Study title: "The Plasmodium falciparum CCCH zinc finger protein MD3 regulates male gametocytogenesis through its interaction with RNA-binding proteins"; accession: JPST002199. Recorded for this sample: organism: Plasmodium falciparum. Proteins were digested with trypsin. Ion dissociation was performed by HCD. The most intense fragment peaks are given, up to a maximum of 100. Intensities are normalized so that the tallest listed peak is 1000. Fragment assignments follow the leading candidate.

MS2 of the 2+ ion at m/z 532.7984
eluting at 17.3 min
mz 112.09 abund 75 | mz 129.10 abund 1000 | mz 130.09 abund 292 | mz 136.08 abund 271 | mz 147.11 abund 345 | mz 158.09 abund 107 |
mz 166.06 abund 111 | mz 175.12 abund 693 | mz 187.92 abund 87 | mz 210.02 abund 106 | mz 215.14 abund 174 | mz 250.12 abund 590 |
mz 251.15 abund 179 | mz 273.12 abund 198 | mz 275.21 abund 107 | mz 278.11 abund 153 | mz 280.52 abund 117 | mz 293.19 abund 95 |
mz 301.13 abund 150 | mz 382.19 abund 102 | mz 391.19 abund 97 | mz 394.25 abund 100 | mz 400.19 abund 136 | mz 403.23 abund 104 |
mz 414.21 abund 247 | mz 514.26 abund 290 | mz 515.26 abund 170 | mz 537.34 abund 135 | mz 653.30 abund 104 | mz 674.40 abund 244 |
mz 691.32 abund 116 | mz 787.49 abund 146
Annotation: [(147.11, "y1 +K"), (275.21, "y2 +K"), (537.34, "y4 +YV"), (674.40, "y5 +H"), (787.49, "y6 +L"), (394.25, "y6++"), (278.11, "b2 +NY"), (391.19, "b3 +L"), (691.32, "b5 +HY"), (129.10, "y1-H2O"), (130.09, "y1-NH3"), (250.12, "a2"), (414.21, "internal YLH"), (136.08, "Imm-Y")]
Assignment: NYLHYVKK
Confidence: 99%
Competing matches: none found
PTMs: none
Precursor mass error: +0.7 ppm
Backbone bonds with an ion: 6 of 7
Order not fixed by the main ion series: N1-Y2